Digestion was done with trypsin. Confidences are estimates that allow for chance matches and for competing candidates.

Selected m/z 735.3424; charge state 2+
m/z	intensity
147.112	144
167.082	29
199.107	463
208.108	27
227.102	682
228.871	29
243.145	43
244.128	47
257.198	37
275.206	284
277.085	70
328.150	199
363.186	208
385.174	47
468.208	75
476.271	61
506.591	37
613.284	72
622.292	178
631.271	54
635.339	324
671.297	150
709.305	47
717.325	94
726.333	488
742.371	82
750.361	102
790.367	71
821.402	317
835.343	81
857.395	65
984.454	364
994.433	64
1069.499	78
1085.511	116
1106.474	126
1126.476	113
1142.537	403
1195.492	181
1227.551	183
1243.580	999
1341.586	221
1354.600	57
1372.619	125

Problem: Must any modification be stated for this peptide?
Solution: None.

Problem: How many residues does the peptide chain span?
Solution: Peptide length = 13 residues.

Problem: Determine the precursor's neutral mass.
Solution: Result 1468.670 Da; calc: (m/z − 1.00728) × 2.

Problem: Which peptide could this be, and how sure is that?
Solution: KNTGPDDHEISEK [0.90]

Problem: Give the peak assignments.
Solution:
726.333 p-H2O++
1341.586 y12
363.186 y3
1227.551 y11
671.297 y12++
147.112 y1
742.371 y6
857.395 y7
476.271 y4
243.145 b2